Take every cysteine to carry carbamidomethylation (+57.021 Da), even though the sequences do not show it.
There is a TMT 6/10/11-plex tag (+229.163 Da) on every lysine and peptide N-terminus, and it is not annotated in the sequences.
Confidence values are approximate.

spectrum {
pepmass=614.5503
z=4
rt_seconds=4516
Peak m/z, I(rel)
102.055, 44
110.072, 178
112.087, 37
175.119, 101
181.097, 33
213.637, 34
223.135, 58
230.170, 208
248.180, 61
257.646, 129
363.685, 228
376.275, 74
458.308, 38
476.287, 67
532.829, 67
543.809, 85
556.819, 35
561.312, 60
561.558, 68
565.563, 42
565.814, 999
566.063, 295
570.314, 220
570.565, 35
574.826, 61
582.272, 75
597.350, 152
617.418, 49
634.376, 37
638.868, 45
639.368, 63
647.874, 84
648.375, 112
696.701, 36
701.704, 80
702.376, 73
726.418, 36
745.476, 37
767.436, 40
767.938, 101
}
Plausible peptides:
#1 YKNSLETVGT(+79.97)PDS(+79.97)GRGR (prob. 85%)
#2 YKNSLET(+79.97)VGTPDS(+79.97)GRGR (prob. 15%)
The site of the modification is ambiguous.
Chemical formula: C92[13C]8H167N27[15N]2O38P2 | Calculated monoisotopic mass: 2454.1711 Da | Share of listed intensity explained: 34% | Cleavages seen: 6 of 16 | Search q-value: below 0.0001 | Source protein: Synaptotagmin-7 (Syt7, Q9R0N7) | Organism: Mus musculus | Measured neutral mass: 2454.172 Da
Annotated peaks, taking the likeliest candidate: 102.06 = imm E, 112.09 = imm R-17, 175.12 = y1, 223.14 = y4(2+), 230.17 = whole tag, 257.65 = y5-98(2+), 363.69 = y7-98(2+), 476.29 = b4(2+), 532.83 = b5(2+), 597.35 = b6(2+), 638.87 = b7-18(2+), 639.37 = b7-18(2+) isotope, 647.87 = b7(2+), 648.38 = b7(2+) isotope, 767.44 = b10-98(2+)

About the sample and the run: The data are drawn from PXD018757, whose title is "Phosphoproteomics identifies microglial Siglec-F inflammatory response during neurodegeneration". Material from Mus musculus was analysed. Experimental condition: method: TMT labelled, phosphopeptide enrichment, LC-MS/MS. Digestion was done with trypsin. The fragments were produced by HCD.